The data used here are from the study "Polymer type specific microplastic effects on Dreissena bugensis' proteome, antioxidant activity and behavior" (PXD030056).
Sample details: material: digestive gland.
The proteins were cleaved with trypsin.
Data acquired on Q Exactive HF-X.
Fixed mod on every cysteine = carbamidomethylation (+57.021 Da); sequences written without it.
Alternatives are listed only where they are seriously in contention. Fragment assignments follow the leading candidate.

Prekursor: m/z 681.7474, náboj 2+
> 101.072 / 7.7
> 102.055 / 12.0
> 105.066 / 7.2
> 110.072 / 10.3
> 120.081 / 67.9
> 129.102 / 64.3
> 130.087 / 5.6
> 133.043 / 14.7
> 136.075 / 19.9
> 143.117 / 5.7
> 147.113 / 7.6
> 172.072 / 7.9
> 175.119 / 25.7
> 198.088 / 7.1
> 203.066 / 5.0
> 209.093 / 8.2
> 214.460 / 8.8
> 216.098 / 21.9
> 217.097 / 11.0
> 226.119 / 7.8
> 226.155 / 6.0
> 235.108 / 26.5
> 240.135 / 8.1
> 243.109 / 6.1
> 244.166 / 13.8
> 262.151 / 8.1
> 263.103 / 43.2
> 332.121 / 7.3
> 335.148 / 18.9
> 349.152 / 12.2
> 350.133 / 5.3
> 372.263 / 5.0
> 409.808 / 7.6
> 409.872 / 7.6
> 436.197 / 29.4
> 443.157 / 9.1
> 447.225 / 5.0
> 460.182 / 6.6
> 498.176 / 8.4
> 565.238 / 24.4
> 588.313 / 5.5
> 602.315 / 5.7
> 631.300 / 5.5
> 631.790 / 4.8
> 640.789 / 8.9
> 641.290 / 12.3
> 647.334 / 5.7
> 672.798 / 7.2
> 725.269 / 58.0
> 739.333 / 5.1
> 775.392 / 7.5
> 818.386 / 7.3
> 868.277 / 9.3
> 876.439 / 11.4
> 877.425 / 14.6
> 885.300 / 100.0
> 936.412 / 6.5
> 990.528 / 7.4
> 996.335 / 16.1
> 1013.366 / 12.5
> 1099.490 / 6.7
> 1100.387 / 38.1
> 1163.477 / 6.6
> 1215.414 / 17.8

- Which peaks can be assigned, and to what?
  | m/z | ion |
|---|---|
| 175.119 | y1 |
| 335.148 | y2 |
| 436.197 | y3 |
| 565.238 | y4 |
| 725.269 | y5 |
| 885.300 | y6 |
| 443.157 | y6++ |
| 1013.366 | y7 |
| 235.108 | b2 |
| 350.133 | b3 |
| 868.277 | y6-NH3 |
| 996.335 | y7-NH3 |
| 498.176 | y7-H2O++ |
| 217.097 | b2-H2O |
| 332.121 | b3-H2O |
| 460.182 | b4-H2O |
| 101.072 | Imm-Q |
| 102.055 | Imm-E |
| 133.043 | Imm-C(cam) |
| 136.075 | Imm-Y |

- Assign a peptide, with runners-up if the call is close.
  YADQCCETCR
Estimated confidence: secure
Not ruled out: none

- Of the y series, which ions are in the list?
  y1, y2, y3, y4, y5, y6 and y7.